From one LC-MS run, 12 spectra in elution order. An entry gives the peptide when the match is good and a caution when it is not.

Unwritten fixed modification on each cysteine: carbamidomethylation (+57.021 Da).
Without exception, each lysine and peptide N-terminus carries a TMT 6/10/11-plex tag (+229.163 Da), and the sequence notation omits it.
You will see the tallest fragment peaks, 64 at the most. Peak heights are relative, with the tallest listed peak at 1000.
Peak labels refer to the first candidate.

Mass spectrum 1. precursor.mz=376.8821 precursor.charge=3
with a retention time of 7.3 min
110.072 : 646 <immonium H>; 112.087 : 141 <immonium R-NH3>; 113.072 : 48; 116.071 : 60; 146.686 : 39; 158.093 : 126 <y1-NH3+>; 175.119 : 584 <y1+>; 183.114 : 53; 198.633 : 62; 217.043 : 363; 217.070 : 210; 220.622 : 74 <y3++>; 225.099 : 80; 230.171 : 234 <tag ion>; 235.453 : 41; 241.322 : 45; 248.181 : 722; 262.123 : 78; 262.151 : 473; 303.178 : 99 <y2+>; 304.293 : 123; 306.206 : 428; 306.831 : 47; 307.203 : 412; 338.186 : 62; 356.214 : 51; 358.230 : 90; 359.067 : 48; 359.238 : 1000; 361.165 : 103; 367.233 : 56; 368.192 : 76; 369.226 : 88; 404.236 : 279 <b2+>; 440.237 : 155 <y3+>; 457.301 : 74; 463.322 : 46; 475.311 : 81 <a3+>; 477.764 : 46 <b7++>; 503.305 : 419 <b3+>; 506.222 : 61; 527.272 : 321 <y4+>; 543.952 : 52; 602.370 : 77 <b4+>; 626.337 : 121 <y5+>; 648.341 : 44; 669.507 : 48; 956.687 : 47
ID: SSVVSHQR - confident, 99%
Matched intensity: 39%
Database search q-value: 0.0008

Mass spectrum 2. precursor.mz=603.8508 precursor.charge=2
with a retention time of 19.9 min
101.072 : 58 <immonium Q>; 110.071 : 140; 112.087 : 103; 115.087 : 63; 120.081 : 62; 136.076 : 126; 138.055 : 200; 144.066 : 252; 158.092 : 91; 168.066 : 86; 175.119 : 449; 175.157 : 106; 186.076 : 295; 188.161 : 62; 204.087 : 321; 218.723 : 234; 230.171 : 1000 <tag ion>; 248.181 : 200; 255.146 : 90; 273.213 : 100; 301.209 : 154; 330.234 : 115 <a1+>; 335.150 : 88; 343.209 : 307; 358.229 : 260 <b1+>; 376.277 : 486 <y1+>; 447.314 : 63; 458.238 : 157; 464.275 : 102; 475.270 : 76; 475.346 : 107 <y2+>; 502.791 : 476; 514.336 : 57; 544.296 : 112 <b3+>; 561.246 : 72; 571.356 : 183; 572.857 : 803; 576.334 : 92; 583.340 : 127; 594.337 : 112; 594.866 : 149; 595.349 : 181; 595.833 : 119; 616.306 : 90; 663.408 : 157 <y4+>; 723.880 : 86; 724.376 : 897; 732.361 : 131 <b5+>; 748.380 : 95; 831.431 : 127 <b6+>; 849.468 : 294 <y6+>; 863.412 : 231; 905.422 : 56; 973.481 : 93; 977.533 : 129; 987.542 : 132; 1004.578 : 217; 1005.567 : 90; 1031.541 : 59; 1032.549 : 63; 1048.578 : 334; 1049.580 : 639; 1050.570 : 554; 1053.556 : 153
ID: QGEGMVK - fairly confident, 90%
Matched intensity: 22%
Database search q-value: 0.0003

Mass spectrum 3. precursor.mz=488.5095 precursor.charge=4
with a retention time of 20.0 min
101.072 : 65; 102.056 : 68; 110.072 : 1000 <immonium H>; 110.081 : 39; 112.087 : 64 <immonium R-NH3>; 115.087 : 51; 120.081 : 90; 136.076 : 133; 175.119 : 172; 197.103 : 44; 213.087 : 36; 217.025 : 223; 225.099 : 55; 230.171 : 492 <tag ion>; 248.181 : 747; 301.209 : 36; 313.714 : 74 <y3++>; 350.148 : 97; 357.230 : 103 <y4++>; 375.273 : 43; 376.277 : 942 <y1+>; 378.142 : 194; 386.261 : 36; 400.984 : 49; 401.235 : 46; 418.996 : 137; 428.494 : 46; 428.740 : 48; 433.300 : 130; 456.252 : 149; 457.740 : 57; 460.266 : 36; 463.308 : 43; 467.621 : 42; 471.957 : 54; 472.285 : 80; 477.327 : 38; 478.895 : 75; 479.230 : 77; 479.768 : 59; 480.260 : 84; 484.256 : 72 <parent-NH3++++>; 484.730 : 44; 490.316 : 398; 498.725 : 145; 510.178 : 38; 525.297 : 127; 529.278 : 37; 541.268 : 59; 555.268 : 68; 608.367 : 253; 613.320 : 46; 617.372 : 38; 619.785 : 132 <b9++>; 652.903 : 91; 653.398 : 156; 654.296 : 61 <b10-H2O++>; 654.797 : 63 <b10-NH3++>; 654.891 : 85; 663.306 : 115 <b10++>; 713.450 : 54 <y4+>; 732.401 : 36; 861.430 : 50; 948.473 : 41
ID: VTGDDSMRM[Oxidation]SHLK - tentative, 45% / VTGDDSM[Oxidation]RMSHLK - tentative, 45%
The doubt is over which residue is modified.

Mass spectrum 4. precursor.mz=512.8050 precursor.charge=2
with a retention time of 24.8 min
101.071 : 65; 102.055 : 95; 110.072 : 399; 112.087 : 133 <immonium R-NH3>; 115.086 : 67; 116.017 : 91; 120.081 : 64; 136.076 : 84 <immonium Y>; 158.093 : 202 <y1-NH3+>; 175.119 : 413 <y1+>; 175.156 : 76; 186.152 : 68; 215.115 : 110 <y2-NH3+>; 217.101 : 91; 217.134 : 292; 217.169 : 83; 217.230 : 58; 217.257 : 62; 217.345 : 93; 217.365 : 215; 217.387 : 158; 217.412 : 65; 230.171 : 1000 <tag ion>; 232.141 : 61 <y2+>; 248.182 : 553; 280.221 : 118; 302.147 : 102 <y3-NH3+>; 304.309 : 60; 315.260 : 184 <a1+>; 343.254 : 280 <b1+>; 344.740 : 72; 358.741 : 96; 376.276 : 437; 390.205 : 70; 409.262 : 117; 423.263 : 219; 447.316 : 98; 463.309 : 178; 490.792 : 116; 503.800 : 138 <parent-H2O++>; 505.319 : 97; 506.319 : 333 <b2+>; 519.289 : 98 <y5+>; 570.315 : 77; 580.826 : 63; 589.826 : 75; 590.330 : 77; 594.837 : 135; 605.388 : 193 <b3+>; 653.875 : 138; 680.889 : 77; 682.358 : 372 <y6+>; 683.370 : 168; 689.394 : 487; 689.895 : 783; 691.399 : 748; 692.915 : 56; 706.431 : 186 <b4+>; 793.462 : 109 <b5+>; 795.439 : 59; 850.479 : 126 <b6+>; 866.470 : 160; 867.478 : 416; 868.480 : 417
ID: LYVTSGR - confident, 99%
Matched intensity: 33%
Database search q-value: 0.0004

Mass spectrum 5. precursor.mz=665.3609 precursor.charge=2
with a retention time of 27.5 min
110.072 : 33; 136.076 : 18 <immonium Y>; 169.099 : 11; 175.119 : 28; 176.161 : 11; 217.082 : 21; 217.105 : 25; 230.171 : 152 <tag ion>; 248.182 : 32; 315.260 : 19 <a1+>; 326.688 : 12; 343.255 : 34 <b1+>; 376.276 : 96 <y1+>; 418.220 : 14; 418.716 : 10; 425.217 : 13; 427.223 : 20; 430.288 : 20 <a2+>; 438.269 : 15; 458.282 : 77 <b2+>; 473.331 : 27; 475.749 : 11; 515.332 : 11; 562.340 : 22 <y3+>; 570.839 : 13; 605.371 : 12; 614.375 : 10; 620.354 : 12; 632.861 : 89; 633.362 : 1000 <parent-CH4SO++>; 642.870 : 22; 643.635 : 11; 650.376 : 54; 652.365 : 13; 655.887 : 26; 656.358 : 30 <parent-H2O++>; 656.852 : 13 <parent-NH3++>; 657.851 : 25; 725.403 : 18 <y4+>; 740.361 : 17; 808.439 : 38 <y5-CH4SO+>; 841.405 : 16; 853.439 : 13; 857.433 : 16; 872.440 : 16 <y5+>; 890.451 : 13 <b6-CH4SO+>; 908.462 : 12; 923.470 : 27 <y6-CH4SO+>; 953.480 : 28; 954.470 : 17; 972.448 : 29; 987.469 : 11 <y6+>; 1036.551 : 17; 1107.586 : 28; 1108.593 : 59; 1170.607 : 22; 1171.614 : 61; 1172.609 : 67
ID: LDM[Oxidation]YGEK - fairly confident, 90%
Matched intensity: 62%
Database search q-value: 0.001

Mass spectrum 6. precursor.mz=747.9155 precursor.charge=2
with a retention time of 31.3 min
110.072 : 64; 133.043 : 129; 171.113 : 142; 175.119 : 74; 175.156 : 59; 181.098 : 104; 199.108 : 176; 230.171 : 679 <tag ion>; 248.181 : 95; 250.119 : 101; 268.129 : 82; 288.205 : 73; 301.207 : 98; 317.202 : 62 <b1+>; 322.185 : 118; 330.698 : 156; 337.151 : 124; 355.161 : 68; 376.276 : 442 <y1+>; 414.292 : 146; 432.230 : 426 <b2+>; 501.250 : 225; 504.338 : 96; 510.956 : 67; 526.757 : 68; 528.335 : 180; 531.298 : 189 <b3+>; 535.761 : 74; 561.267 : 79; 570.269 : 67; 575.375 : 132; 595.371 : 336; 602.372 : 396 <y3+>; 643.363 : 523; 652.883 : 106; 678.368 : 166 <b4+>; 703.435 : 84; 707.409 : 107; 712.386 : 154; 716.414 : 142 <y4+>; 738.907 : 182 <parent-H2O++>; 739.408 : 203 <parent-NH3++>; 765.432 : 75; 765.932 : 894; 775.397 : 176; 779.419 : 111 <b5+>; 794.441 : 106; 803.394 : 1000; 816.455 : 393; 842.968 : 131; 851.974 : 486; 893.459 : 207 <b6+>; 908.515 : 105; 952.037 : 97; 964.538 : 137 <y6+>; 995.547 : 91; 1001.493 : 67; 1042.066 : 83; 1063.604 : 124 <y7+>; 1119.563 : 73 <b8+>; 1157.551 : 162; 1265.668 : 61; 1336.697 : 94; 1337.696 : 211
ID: SDVFTNPEK - confident, 99%
Matched intensity: 30%
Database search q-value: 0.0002
Probably co-isolated: AINDCPTSSLATPEDKEQAQK, 4+, precursor 748.40. Ions: 414.29: b2+, 504.34: y2+, 528.34: b3+, 575.38: y3+, 643.36: b4+, 703.44: y4+, 803.39: b5+, 1001.49: b7+

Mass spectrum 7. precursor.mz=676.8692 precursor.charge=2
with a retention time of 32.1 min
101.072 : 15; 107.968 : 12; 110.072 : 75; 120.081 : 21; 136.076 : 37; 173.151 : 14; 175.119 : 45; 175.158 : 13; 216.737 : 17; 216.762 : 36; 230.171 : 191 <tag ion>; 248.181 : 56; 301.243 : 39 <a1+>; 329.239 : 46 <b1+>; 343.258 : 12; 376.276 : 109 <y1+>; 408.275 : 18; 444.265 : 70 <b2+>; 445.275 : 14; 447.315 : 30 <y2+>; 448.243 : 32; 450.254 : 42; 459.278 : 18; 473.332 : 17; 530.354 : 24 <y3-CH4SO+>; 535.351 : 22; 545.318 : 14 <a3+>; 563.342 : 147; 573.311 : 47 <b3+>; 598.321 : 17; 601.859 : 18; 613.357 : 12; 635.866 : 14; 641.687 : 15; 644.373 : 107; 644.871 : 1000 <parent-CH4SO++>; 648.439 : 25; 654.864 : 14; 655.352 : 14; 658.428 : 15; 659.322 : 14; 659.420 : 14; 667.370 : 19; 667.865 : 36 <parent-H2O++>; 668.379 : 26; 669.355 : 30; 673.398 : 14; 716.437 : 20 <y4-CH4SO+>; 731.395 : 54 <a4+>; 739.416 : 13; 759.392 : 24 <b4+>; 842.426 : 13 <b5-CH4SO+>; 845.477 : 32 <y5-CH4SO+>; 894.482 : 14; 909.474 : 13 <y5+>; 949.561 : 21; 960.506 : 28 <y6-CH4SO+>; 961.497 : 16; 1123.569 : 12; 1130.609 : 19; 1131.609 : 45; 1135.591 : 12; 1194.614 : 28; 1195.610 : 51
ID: VDEWM[Oxidation]AK - fairly confident, 90%
Matched intensity: 59%
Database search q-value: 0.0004

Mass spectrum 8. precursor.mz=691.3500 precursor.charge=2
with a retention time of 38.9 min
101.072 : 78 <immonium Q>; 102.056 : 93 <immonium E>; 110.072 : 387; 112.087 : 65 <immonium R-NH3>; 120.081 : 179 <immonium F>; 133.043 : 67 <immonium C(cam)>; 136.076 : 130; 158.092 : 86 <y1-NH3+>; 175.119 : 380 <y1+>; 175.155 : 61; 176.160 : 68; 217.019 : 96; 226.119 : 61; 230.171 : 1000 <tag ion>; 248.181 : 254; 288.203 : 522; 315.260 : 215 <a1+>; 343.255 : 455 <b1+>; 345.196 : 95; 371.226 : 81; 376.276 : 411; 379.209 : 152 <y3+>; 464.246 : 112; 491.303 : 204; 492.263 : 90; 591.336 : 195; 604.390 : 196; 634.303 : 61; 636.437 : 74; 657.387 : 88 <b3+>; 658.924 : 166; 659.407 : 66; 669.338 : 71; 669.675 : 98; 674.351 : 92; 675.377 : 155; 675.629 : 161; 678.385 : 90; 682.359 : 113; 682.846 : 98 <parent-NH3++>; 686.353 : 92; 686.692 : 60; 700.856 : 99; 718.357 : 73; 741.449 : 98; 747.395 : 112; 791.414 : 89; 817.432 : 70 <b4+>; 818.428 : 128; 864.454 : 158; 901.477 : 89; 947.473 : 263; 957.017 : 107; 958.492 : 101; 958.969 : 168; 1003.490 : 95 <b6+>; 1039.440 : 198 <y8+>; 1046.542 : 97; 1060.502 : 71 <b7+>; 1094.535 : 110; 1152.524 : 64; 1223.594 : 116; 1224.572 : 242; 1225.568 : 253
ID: LWQCGEGFR - confident, 99%
Matched intensity: 34%
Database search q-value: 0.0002

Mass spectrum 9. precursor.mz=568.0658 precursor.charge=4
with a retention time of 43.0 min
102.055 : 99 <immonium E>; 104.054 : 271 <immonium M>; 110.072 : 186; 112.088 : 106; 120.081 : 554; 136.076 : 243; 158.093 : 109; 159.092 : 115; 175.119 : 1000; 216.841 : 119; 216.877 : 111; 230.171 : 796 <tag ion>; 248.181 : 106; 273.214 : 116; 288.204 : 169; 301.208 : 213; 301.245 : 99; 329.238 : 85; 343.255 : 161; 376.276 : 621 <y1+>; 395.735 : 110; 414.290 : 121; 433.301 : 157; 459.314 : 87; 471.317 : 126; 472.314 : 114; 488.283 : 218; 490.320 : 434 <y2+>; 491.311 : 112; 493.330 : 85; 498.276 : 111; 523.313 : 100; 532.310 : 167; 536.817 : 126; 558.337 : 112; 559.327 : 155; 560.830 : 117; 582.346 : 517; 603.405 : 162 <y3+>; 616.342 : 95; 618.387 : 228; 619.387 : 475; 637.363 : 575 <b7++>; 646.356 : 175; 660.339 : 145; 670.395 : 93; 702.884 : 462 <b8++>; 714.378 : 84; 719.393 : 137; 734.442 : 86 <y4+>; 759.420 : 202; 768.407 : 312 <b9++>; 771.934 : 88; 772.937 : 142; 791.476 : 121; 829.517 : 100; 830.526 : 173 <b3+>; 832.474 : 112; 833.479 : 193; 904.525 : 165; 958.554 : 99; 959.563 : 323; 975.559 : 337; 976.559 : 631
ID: NKEQLSDMMMINK - confident, 99%
Matched intensity: 29%
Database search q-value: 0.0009

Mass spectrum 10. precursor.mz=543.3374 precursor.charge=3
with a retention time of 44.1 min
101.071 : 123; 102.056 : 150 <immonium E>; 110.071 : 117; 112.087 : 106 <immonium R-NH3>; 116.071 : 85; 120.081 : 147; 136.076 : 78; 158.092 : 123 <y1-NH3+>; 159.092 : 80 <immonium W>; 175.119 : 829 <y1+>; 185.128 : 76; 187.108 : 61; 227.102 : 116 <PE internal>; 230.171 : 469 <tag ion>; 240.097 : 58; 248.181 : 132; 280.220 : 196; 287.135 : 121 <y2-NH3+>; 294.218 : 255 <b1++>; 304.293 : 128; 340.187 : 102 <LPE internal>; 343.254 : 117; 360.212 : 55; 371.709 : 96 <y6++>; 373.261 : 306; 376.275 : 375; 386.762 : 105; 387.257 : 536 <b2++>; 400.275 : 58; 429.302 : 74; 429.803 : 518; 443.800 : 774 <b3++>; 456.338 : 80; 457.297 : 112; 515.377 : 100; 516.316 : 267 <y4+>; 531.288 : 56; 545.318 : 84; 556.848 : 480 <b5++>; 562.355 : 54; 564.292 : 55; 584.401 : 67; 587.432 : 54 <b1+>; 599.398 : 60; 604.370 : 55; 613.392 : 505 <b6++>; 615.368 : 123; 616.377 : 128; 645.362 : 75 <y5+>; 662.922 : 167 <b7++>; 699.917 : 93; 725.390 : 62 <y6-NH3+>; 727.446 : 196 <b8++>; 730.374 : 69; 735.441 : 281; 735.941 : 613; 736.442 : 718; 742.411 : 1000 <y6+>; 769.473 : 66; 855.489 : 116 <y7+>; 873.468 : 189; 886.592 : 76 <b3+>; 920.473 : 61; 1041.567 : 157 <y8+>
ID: KWLPELVER - confident, 99%
Matched intensity: 54%
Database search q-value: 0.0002

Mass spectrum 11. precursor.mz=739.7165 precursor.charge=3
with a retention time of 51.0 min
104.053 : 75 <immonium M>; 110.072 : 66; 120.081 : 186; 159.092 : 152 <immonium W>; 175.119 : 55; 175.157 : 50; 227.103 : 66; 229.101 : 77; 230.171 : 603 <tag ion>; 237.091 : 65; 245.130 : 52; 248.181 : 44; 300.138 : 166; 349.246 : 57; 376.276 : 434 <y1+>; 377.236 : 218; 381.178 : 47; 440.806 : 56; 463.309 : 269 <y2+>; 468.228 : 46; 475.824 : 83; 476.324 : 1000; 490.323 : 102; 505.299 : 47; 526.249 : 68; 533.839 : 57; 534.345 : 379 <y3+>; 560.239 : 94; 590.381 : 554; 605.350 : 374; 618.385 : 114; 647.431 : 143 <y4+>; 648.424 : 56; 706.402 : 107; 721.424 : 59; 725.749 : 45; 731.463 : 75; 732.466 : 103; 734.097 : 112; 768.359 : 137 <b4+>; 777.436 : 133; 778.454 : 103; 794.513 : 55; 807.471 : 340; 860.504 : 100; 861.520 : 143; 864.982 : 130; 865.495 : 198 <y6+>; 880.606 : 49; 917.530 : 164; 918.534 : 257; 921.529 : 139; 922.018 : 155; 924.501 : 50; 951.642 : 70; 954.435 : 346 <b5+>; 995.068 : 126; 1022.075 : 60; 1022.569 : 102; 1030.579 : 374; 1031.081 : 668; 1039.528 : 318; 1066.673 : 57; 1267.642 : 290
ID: YCNTWPMAVSMLASK - confident, 99%
Matched intensity: 25%
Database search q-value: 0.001

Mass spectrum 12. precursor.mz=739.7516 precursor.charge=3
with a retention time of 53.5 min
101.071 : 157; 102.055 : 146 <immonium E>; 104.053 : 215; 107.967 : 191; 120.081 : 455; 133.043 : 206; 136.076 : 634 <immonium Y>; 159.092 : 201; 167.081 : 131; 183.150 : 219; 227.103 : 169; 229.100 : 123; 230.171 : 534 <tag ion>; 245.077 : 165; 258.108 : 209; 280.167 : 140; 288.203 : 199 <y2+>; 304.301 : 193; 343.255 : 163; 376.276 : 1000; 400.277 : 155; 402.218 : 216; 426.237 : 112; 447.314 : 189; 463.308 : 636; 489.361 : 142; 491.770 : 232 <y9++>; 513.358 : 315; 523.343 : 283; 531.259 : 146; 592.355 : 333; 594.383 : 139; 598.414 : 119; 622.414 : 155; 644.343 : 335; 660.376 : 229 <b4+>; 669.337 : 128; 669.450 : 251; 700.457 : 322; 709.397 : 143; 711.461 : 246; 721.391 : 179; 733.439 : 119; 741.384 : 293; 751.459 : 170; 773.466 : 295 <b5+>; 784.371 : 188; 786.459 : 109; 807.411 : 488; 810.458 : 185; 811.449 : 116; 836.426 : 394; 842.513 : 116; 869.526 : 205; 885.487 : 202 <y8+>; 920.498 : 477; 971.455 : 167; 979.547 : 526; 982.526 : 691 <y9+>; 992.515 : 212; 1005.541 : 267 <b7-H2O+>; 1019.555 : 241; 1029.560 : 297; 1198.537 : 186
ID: TDTLLYSVLPPSVANELR - fairly confident, 90%
Matched intensity: 21%
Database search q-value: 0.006

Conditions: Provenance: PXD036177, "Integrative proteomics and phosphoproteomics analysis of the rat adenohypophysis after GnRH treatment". Source organism: Rattus norvegicus. Experimental condition: material: adenohypophysis; multiplexed conditions: negative control and GnRH (gonadorelin) treated. Protease for the digest: trypsin. Fragmentation by HCD; spectra measured on Q Exactive HF.